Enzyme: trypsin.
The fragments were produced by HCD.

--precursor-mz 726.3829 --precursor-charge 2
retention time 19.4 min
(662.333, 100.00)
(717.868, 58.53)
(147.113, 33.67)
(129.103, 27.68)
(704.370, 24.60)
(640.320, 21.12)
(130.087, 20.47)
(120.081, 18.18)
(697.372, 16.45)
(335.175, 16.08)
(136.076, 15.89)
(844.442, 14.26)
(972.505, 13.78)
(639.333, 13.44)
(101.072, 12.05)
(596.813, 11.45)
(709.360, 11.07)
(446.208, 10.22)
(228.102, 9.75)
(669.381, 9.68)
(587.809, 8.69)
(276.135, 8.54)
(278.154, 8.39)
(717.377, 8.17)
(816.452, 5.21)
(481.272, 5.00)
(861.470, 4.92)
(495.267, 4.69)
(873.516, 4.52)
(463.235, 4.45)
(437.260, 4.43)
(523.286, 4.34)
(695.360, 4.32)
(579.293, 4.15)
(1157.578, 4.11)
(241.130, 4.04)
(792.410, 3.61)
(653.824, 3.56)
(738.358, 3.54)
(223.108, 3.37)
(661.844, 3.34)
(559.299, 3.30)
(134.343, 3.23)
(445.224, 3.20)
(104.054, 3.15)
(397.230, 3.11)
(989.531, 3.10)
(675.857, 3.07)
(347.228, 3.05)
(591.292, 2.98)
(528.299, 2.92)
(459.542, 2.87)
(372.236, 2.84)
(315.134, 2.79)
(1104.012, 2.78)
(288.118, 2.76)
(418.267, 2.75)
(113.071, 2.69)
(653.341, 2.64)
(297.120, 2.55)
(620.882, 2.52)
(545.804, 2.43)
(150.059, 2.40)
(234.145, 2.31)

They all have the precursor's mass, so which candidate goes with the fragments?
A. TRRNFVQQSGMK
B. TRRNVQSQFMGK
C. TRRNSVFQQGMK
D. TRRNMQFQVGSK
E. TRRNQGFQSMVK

Answer: C

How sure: 99%
Ions assigned:
* 101.072 = Imm-Q
* 104.054 = Imm-M
* 120.081 = Imm-F
* 129.103 = y1-H2O
* 130.087 = y1-NH3
* 147.113 = y1
* 241.130 = b2-NH3
* 276.135 = int. FQ
* 278.154 = y2
* 335.175 = y3
* 397.230 = b3-NH3
* 445.224 = y4-H2O
* 446.208 = y4-NH3
* 463.235 = y4
* 495.267 = b8²⁺
* 528.299 = b4
* 559.299 = b9²⁺
* 579.293 = b10-NH3²⁺
* 587.809 = b10²⁺
* 591.292 = y5
* 675.857 = y11²⁺
* 697.372 = b6-NH3
* 717.377 = p-H2O²⁺
* 717.868 = p-NH3²⁺
* 738.358 = y6
* 844.442 = b7-NH3
* 861.470 = b7
* 972.505 = b8-NH3
* 989.531 = b8
* 1157.578 = b10-NH3